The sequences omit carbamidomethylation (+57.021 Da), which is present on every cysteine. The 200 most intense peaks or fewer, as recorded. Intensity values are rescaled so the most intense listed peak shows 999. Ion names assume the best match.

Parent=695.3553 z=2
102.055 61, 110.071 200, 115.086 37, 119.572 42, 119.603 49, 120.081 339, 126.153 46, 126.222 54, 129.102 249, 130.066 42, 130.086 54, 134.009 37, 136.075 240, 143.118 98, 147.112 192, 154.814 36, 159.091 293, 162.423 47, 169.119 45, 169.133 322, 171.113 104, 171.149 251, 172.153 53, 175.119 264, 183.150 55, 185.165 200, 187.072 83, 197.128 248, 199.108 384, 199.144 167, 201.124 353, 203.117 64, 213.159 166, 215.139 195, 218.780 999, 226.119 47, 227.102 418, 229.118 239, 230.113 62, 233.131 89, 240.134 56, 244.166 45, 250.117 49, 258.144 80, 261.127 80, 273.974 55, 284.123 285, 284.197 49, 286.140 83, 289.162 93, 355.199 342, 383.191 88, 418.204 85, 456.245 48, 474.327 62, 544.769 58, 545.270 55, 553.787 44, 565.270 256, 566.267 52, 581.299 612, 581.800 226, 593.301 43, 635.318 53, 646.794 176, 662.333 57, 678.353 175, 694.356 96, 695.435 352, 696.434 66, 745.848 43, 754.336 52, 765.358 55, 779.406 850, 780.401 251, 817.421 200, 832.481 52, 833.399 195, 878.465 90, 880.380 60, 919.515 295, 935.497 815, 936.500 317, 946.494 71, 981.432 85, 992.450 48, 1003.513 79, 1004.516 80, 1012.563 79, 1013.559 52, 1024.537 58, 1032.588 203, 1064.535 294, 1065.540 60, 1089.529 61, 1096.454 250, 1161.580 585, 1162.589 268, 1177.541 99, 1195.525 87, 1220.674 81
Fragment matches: y1+ 175.12 | y2+ 289.16 | y3+ 418.20 | y4+ 565.27 | y5+ 678.35 | y6+ 779.41 | y7+ 878.47 | y8+ 935.50 | y9+ 1064.54 | y10+ 1161.58 | y10++ 581.30 | b2+ 229.12 | b6-H2O+ 593.30 | a2+ 201.12 | internal PEG 284.12 | internal EGV 286.14 | internal PEGV 383.19 | immonium E 102.06 | immonium F 120.08 | y10++ M+1 581.80 | y8+ M+1 936.50 | y9+ M+1 1065.54 | y10+ M+1 1162.59
First choice: VEPEGVTLFENR
Estimated probability: 0.99
Lower-ranked matches: n/a
Calculated monoisotopic mass: 1388.6936 Da
Bond coverage: 10 of 11
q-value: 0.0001
Neutral mass: 1388.696 Da
Order not fixed by the main ion series: V1-E2
Likely also present: VASTLSSDGVLTIK/2 at m/z 695.89, with y1+ 147.11 | b2+ 171.11 | b3+ 258.14 | y4+ 474.33 | y8+ 832.48 | y10+ 1032.59 | y12+ 1220.67

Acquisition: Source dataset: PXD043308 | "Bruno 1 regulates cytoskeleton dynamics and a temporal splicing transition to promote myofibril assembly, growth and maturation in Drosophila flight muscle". The sample was sourced from Drosophila melanogaster. Recorded for this sample: material: flight muscle. Protease for the digest: trypsin. Fragmentation was carried out by HCD, with Q Exactive HF as the instrument.